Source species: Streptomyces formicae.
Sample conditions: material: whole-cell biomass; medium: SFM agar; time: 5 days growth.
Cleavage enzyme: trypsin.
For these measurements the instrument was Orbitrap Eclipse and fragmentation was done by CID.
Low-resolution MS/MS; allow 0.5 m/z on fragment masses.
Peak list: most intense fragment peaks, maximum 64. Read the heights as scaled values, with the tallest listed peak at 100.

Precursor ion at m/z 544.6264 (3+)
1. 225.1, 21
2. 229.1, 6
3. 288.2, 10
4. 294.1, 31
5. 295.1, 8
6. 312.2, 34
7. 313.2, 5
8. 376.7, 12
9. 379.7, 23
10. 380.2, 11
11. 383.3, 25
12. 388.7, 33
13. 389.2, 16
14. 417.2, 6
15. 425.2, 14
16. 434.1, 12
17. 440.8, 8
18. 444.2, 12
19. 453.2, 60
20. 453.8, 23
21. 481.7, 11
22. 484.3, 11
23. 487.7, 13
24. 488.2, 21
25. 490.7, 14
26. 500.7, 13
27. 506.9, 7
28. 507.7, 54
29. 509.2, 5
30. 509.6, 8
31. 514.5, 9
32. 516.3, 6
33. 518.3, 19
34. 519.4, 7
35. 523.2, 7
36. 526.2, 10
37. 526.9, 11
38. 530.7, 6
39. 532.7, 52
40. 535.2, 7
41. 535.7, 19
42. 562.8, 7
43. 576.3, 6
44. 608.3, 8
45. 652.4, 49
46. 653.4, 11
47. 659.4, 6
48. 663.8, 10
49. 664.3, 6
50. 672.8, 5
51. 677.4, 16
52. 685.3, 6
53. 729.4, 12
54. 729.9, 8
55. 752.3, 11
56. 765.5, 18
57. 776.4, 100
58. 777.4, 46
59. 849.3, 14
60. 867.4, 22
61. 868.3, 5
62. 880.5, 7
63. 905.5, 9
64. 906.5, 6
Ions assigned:
ion	m/z
y(2)	288.2
y(3)	417.2
y(4)	518.3
y(6)	752.3
y(6)²⁺	376.7
y(7)	867.4
y(7)²⁺	434.1
y(8)²⁺	490.7
b(3)	652.4
b(4)	765.5
b(5)	880.5
b(5)²⁺	440.8
b(6)²⁺	484.3
b(8)²⁺	608.3
b(9)²⁺	672.8
b(10)²⁺	729.4
b(9)-H2O²⁺	663.8
y(4) M+1	519.4
b(3) M+1	653.4
y(7) M+1	868.3
Sequence: [TMTpro]-FSLLDSM[Oxidation]TEIR - high
PTMs: a TMTpro tag on the N-terminus and oxidation on M7; Monoisotopic mass: 1630.8561 Da; Error: +0.8 ppm; Explained intensity: 24%; Bond coverage: 8 of 10; From protein: DUF2252 domain-containing protein (KY5_2043, A0A291Q5P5)